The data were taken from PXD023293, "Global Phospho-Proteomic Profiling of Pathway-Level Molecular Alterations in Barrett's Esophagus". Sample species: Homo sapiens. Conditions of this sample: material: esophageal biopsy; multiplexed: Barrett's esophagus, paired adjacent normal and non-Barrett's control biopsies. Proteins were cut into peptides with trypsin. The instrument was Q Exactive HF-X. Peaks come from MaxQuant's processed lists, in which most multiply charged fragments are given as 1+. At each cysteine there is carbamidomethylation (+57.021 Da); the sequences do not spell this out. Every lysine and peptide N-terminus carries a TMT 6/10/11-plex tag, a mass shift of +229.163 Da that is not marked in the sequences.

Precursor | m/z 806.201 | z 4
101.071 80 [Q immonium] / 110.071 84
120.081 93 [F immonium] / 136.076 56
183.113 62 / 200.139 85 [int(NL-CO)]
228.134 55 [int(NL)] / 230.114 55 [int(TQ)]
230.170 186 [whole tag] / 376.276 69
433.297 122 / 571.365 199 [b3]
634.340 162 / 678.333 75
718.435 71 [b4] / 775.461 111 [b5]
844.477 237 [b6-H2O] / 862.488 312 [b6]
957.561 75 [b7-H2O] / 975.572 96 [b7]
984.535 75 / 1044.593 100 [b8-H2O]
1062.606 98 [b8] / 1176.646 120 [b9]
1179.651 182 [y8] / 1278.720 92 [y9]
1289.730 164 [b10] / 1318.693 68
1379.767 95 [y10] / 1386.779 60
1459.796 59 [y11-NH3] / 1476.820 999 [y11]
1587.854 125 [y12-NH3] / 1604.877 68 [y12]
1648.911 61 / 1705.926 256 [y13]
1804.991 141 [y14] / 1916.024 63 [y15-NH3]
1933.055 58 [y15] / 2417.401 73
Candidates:
1. LLDFGSLSNLQVTQPTVGMNFKTPR [near certain]
Modified residues: only the fixed ones
Chemical formula: C139[13C]8H239N35[15N]2O41S
Theoretical neutral mass: 3220.7684 Da
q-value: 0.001
Species: Homo sapiens
Observed mass: 3220.775 Da
Stretches of unproven order: L1-D3, G18-R25